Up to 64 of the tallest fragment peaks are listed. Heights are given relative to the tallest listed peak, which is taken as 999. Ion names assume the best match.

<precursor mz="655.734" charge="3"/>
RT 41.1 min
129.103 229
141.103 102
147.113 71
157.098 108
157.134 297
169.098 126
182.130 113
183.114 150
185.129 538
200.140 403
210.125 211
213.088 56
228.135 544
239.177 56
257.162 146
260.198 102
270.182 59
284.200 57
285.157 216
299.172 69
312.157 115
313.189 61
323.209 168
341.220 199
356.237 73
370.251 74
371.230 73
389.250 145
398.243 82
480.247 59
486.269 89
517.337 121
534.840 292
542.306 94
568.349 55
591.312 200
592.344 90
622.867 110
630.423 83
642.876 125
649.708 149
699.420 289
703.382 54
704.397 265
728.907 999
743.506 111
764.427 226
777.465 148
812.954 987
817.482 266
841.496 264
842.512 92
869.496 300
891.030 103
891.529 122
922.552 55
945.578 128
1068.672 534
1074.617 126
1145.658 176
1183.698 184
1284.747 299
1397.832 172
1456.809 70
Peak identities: 129.103 -> y1-H2O, 147.113 -> y1, 157.134 -> a2, 185.129 -> b2, 260.198 -> y2, 270.182 -> int GVL, 284.200 -> b3, 285.157 -> int VGAG, 299.172 -> int AVGA, 323.209 -> b4-H2O, 341.220 -> b4, 371.230 -> y3-H2O, 517.337 -> y4, 534.840 -> y9^2, 568.349 -> b7, 630.423 -> y5, 642.876 -> y11^2, 699.420 -> y12^2, 743.506 -> y6, 777.465 -> y14^2, 841.496 -> y16^2, 891.030 -> y17^2, 891.529 -> y17^2 iso1, 1068.672 -> y9, 1183.698 -> y10, 1284.747 -> y11, 1397.832 -> y12
Candidate sequences:
1. LAVGAGVLTDPEVLIKEIK (0.90)
PTMs: none | Monoisotopic mass: 1964.1558 Da | Cleavages seen: 13 of 18 | Protein match: Adenylosuccinate synthetase (purA, Q6LXC0) | Position in protein: 68-86 | Taxon: Methanococcus maripaludis | Measured neutral mass: 1964.180 Da | Residues whose order the peaks leave open: L1-A2, G6-V7, P11-V13, K16-E17
Likely co-fragmented peptide: QVIPAPDVAEKLLSDTLR, 3+, precursor 655.71. Ions: 228.135 -> b2, 389.250 -> y3, 591.312 -> y5, 704.397 -> y6, 817.482 -> y7, 945.578 -> y8, 1074.617 -> y9, 1145.658 -> y10, 1456.809 -> y13

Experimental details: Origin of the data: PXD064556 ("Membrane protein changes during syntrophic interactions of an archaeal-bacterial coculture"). Species in the dataset: Nitratidesulfovibrio vulgaris str. Hildenborough and Methanococcus maripaludis S2. Recorded for this sample: material: whole cells; medium: CCMA medium, anaerobic, 37 °C; time: stationary phase. The protease here was trypsin. Mass spectrometer Orbitrap Exploris 480, fragmentation HCD.